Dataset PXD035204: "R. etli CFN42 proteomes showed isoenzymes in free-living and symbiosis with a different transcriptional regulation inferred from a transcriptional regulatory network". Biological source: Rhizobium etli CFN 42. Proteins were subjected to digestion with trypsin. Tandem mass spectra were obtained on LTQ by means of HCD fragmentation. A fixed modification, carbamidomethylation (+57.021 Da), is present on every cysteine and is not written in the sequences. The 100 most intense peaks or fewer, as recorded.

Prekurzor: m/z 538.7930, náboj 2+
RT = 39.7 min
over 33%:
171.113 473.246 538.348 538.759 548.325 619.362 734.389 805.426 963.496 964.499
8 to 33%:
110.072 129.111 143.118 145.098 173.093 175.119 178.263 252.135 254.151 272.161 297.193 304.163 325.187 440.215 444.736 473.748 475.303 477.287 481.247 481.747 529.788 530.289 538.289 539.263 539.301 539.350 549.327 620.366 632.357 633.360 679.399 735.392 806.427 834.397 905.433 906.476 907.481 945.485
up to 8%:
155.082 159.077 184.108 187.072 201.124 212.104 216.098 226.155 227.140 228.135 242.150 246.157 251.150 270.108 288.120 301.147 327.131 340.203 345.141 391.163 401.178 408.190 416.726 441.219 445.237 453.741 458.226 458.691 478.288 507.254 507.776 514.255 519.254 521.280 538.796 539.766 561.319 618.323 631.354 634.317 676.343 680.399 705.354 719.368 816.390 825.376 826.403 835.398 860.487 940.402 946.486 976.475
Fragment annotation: 175.119 is y(1), 246.157 is y(2), 619.362 is y(5), 734.389 is y(6), 906.476 is y(8), 453.741 is y(8)++, 171.113 is b(2), 242.150 is b(3), 458.226 is b(5), 444.736 is y(8)-H2O++, 325.187 is b(4)-H2O, 440.215 is b(5)-H2O, 143.118 is a(2), 529.788 is precursor-H2O++, 538.796 is precursor++, 254.151 is VAT-H2O internal, 270.108 is ATD-H2O internal, 272.161 is VAT internal, 288.120 is ATD internal, 441.219 is b(5)-H2O isotope, 445.237 is y(8)-H2O++ isotope, 530.289 is precursor-H2O++ isotope, 620.366 is y(5) isotope, 735.392 is y(6) isotope, 907.481 is y(8) isotope
Peptide: AVATDLM[Oxidation]LAR (45%) / AVATLDM[Oxidation]LAR (30%)
Measured neutral mass: 1075.571 Da